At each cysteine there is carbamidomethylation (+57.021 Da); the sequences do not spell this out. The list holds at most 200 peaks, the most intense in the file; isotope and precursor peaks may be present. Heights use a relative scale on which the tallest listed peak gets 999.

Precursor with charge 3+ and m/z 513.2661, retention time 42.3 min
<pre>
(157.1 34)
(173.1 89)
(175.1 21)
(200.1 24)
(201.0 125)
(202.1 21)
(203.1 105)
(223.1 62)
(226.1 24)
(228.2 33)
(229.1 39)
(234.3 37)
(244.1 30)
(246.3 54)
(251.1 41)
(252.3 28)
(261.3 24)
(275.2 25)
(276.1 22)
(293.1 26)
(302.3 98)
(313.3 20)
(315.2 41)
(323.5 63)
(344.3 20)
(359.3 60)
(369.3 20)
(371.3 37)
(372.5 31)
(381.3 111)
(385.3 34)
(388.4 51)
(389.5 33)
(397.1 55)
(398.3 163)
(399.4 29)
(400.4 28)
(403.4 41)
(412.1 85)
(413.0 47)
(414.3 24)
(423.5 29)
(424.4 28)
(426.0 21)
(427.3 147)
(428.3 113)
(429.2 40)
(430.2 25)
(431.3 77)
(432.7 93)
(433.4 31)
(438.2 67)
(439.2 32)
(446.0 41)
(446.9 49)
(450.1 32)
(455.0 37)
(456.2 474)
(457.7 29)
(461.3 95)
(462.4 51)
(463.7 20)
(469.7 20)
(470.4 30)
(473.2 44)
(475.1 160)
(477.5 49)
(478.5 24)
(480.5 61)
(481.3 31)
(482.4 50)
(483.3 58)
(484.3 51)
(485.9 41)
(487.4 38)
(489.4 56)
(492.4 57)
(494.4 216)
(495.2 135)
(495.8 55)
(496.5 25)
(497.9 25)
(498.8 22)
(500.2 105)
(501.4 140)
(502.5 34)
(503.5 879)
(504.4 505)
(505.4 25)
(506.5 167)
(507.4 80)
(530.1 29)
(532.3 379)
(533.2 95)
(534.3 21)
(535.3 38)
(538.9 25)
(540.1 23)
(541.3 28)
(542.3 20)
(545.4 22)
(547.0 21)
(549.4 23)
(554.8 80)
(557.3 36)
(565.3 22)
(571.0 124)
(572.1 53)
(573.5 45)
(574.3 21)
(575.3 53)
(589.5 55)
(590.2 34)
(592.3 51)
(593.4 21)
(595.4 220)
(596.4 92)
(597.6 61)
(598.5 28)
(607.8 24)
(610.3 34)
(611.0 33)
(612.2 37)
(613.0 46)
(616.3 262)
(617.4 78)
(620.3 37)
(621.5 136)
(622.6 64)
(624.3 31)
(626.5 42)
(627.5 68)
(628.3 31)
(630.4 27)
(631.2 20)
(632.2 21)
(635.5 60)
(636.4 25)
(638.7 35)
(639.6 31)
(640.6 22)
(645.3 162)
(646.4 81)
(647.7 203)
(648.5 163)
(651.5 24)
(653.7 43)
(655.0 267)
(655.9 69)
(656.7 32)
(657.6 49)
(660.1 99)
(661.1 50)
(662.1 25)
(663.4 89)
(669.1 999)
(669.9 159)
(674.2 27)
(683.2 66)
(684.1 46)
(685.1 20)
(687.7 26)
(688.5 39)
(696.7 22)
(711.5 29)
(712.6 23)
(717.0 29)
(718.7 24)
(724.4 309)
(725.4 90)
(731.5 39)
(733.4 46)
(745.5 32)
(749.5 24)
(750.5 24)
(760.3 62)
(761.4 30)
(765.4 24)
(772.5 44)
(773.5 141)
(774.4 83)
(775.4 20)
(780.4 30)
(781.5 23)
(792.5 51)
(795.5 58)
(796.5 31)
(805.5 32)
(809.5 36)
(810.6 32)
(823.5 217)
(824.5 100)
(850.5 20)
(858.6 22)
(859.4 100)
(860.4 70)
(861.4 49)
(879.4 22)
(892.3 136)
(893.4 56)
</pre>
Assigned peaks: 669.1 -> y14++, 201.0 -> b2 +SL, 173.1 -> a2 or b4++, 494.4 -> b11-H2O++ or y10-H2O++, 503.5 -> y10++ or b11++
Peptide: SLSGSTNTVASEGVTK
Confidence in the match: speculative, 35%
Measured neutral mass: 1536.776 Da

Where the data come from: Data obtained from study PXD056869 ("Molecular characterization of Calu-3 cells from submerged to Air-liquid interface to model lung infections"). Sample origin: Homo sapiens. Calu-3 lung epithelial cells were grown submerged (non-polarized) or at air-liquid interface (polarized) and profiled by label-free proteomics. The study asks which pathways differ between the two culture conditions and how polarization affects SARS-CoV-2 susceptibility. Recorded for this sample: strain: Calu-3; material: lung epithelial cells. Proteins were cut into peptides with trypsin. Setup: LTQ Orbitrap Velos, CID. Fragment masses are of low resolution, good to about 0.5 m/z.